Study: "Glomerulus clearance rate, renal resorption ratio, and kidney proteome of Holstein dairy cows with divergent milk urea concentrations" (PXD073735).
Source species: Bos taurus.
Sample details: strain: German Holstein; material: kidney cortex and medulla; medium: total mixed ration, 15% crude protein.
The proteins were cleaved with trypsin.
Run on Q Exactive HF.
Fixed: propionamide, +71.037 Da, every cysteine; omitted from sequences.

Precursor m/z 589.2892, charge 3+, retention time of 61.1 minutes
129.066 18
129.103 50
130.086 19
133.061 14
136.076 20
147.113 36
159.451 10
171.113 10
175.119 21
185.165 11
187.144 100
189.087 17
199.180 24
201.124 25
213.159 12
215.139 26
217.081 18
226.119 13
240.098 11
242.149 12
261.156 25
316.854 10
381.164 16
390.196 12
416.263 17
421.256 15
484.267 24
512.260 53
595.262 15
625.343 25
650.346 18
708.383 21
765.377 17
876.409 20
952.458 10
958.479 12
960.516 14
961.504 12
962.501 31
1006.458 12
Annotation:
- 147.11: y(1)
- 261.16: y(2)
- 390.20: y(3)
- 650.35: y(5)
- 765.38: y(6)
- 512.26: b(4)
- 625.34: b(5)
- 129.10: y(1)-H2O
- 130.09: y(1)-NH3
- 876.41: y(7)-NH3
- 381.16: b(3)-H2O
- 708.38: b(6)-H2O
- 484.27: a(4)
Assignment: HFNLITM(ox)QDFLENK - 99%
Calculated monoisotopic mass: 1764.8505 Da
Intensity explained: 40%
Bonds covered: 7 of 13
Source protein: Uncharacterized protein (LOC515578, G3N069)
Location: 31-44
Organism: Bos taurus
Measured neutral mass: 1764.846 Da